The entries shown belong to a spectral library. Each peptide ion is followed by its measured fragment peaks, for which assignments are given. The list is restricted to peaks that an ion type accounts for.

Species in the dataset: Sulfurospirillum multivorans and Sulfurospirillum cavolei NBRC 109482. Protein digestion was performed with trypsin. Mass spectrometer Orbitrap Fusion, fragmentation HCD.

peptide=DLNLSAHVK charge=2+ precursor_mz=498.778
129.102 | 7 "y(1)-H2O+"
130.086 | 5 "y(1)-NH3+"
141.066 | 5 "internal SA-H2O"
147.113 | 12 "y(1)+"
159.077 | 4 "internal SA"
200.140 | 9 "internal LN-CO"
201.124 | 100 "a(2)+"
228.135 | 6 "internal LN"
229.119 | 23 "b(2)+"
237.135 | 4 "internal HV"
246.181 | 5 "y(2)+"
296.135 | 8 "internal SAH"
308.172 | 2 "internal AHV"
325.151 | 2 "b(3)-H2O+"
343.162 | 17 "b(3)+"
383.241 | 9 "y(3)+"
384.722 | 3 "y(7)++"
395.204 | 7 "internal SAHV"
409.220 | 4 "internal LSAH"
454.278 | 9 "y(4)+"
541.310 | 39 "y(5)+"
654.395 | 25 "y(6)+"
751.411 | 12 "y(7)-NH3+"
768.438 | 47 "y(7)+"
Confidence in the match: almost certain, 99%

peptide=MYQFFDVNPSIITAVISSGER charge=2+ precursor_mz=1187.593
101.071 | 5 "Imm-Q"
120.081 | 4 "Imm-F"
136.076 | 4 "Imm-Y"
175.119 | 5 "y(1)+"
248.139 | 4 "internal QF-CO"
263.102 | 3 "internal FD"
267.116 | 13 "a(2)+"
276.134 | 5 "internal QF"
292.129 | 12 "internal YQ"
295.111 | 9 "b(2)+"
295.144 | 4 "internal FF"
361.183 | 4 "y(3)+"
362.170 | 2 "internal FDV"
410.171 | 8 "internal FFD"
423.170 | 39 "b(3)+"
423.202 | 3 "internal QFF"
439.198 | 5 "internal YQF"
448.215 | 7 "y(4)+"
476.215 | 2 "internal FDVN"
509.240 | 3 "internal FFDV"
535.247 | 27 "y(5)+"
538.230 | 9 "internal QFFD"
542.243 | 5 "a(4)+"
570.238 | 15 "b(4)+"
586.267 | 3 "internal YQFF"
648.332 | 22 "y(6)+"
689.314 | 3 "a(5)+"
717.308 | 6 "b(5)+"
747.400 | 14 "y(7)+"
814.323 | 4 "b(6)-H2O+"
818.438 | 10 "y(8)+"
832.334 | 12 "b(6)+"
913.391 | 2 "b(7)-H2O+"
919.485 | 24 "y(9)+"
931.403 | 10 "b(7)+"
1028.419 | 4 "b(8)-NH3+"
1032.569 | 33 "y(10)+"
1045.445 | 6 "b(8)+"
1145.653 | 7 "y(11)+"
1232.684 | 9 "y(12)+"
1311.724 | 2 "y(13)-H2O+"
1312.719 | 2 "y(13)-NH3+"
1329.738 | 100 "y(13)+"
1426.761 | 2 "y(14)-NH3+"
1443.781 | 60 "y(14)+"
1542.850 | 11 "y(15)+"
1657.875 | 16 "y(16)+"
1804.944 | 7 "y(17)+"
1952.011 | 2 "y(18)+"
Confidence in the match: almost certain, 99%

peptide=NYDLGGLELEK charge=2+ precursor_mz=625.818
129.102 | 7 "y(1)-H2O+"
130.086 | 4 "y(1)-NH3+"
136.076 | 37 "Imm-Y"
147.113 | 9 "y(1)+"
228.134 | 4 "internal LGG"
243.134 | 5 "internal LE"
250.119 | 100 "a(2)+"
251.103 | 5 "internal YD-CO"
258.145 | 6 "y(2)-H2O+"
261.087 | 16 "b(2)-NH3+"
276.155 | 9 "y(2)+"
278.113 | 47 "b(2)+"
279.097 | 6 "internal YD"
343.161 | 5 "internal DLGG"
357.177 | 7 "internal GGLE"
375.130 | 4 "b(3)-H2O+"
376.114 | 9 "b(3)-NH3+"
389.239 | 17 "y(3)+"
393.140 | 33 "b(3)+"
500.271 | 3 "y(4)-H2O+"
518.282 | 11 "y(4)+"
560.277 | 7 "y(10)-NH3++"
631.367 | 4 "y(5)+"
688.388 | 14 "y(6)+"
745.410 | 77 "y(7)+"
858.494 | 43 "y(8)+"
955.510 | 5 "y(9)-H2O+"
973.521 | 83 "y(9)+"
1119.547 | 5 "y(10)-NH3+"
1136.585 | 4 "y(10)+"
Confidence in the match: almost certain, 99%

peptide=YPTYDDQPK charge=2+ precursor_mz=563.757
129.102 | 7 "y(1)-H2O+"
136.076 | 71 "Imm-Y"
147.113 | 4 "y(1)+"
171.113 | 17 "internal PT-CO"
181.097 | 4 "internal PT-H2O"
199.108 | 19 "internal PT"
226.155 | 6 "y(2)-H2O+"
233.128 | 24 "a(2)+"
237.123 | 11 "internal TY-CO"
244.165 | 33 "y(2)+"
247.108 | 2 "internal TY-H2O"
261.123 | 20 "b(2)+"
265.118 | 4 "internal TY"
344.160 | 5 "b(3)-H2O+"
354.213 | 8 "y(3)-H2O+"
355.197 | 15 "y(3)-NH3+"
359.119 | 3 "internal DDQ"
362.171 | 6 "b(3)+"
372.224 | 8 "y(3)+"
380.145 | 2 "internal TYD"
383.174 | 2 "y(6)++"
424.692 | 2 "y(7)-H2O++"
433.699 | 2 "y(7)++"
473.219 | 5 "y(8)-H2O++"
477.198 | 7 "internal PTYD"
482.225 | 100 "y(8)++"
487.251 | 19 "y(4)+"
495.173 | 2 "internal TYDD"
522.183 | 4 "internal YDDQ"
554.751 | 3 "precursor-H2O++"
592.225 | 7 "internal PTYDD"
602.278 | 29 "y(5)+"
640.261 | 2 "b(5)+"
720.284 | 6 "internal PTYDDQ"
755.289 | 3 "b(6)+"
765.342 | 59 "y(6)+"
848.379 | 7 "y(7)-H2O+"
866.389 | 93 "y(7)+"
883.347 | 2 "b(7)+"
945.430 | 3 "y(8)-H2O+"
963.442 | 31 "y(8)+"
Confidence in the match: almost certain, 99%

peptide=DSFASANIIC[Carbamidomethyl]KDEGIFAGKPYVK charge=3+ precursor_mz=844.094
120.081 | 100 "Imm-F"
129.102 | 27 "y(1)-H2O+"
130.086 | 7 "y(1)-NH3+"
136.076 | 13 "Imm-Y"
147.113 | 18 "y(1)+"
175.071 | 13 "a(2)+"
186.124 | 6 "internal GK"
191.118 | 7 "internal FA-CO"
203.066 | 12 "b(2)+"
219.113 | 7 "internal FA"
246.181 | 7 "y(2)+"
261.123 | 9 "internal PY"
273.119 | 7 "internal SAN"
332.124 | 53 "b(3)-H2O+"
350.135 | 28 "b(3)+"
360.192 | 7 "internal PYV"
386.203 | 11 "internal SANI"
421.172 | 18 "b(4)+"
455.263 | 22 "y(8)++"
490.194 | 9 "b(5)-H2O+"
506.298 | 67 "y(4)+"
508.204 | 6 "b(5)+"
561.231 | 7 "b(6)-H2O+"
691.415 | 31 "y(6)+"
762.452 | 32 "y(7)+"
806.370 | 9 "b(8)+"
806.415 | 16 "y(14)++"
862.957 | 23 "y(15)++"
909.520 | 57 "y(8)+"
919.498 | 11 "y(16)++"
976.521 | 23 "y(17)++"
1012.039 | 21 "y(18)++"
1055.555 | 47 "y(19)++"
1079.627 | 15 "y(10)+"
1082.564 | 6 "y(20)-NH3++"
1091.073 | 36 "y(20)++"
1164.606 | 10 "y(21)++"
1208.669 | 7 "y(11)+"
1323.698 | 10 "y(12)+"
1508.668 | 8 "b(14)+"
1611.824 | 8 "y(14)+"
Confidence in the match: almost certain, 99%